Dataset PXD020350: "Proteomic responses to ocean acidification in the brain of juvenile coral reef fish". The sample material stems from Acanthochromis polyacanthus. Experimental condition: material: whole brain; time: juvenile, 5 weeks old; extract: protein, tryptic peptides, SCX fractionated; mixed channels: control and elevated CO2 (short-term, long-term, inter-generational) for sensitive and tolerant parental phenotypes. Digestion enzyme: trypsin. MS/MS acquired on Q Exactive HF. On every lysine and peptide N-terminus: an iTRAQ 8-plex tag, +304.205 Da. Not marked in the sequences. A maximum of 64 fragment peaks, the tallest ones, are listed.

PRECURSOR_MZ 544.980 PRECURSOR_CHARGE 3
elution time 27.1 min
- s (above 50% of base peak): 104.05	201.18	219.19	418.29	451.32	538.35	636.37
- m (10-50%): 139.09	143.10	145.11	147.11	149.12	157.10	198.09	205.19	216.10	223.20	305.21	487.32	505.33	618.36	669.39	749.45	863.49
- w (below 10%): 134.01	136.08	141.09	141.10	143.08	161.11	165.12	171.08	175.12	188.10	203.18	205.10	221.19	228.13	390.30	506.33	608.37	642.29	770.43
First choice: LSMINTMSK - moderate / LSMLNTMSK - very low
Leucine and isoleucine cannot be told apart here.
Measured neutral mass: 1631.918 Da
What each peak is, assuming the first: 451.32: y1; 538.35: y2; 669.39: y3; 770.43: y4; 418.29: b1; 505.33: b2; 636.37: b3; 749.45: b4; 863.49: b5; 487.32: b2-H2O; 618.36: b3-H2O; 390.30: a1; 608.37: a3; 188.10: internal-NT-CO; 198.09: internal-NT-H2O; 216.10: internal-NT; 228.13: internal-IN; 104.05: immonium M